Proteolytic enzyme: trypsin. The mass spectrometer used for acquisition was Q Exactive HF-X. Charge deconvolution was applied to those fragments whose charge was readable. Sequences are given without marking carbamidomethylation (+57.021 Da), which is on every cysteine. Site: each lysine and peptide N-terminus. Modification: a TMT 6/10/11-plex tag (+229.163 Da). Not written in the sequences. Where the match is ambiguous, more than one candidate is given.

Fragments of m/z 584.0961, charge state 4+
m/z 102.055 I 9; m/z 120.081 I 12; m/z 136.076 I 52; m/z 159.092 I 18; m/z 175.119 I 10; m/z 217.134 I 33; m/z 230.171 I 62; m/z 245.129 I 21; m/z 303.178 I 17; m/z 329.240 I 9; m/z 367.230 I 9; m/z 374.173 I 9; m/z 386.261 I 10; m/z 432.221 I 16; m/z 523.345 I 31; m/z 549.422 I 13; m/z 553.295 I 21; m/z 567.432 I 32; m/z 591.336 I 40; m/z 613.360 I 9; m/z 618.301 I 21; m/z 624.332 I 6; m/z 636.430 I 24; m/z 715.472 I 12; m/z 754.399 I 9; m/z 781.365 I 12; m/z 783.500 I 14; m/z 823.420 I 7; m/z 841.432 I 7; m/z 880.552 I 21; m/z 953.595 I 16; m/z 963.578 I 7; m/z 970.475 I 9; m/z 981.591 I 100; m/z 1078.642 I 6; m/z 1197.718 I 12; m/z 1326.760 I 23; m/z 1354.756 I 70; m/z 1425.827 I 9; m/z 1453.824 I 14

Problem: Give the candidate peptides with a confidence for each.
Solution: HAN[Deamidated]AKPFEVPFLKF
ID confidence: almost certain, 98%

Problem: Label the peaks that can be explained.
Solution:
mz,ion
102.06,imm. E
120.08,imm. F
217.13,internal-PF-28
230.17,whole tag
245.13,internal-PF
367.23,b1
374.17,internal-PFE
523.35,y2
553.30,b3
613.36,b7^2
624.33,b4
636.43,y3
715.47,internal-PFLK
783.50,y4
880.55,y5
953.60,a5
963.58,b5-18
981.59,b5
1078.64,b6
1326.76,a8
1354.76,b8
1425.83,a9
1453.82,b9

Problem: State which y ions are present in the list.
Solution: y2, y3, y4 and y5.

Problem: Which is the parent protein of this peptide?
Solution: ADP-sugar pyrophosphatase (NUDT5, Q9UKK9), residues 206 to 219.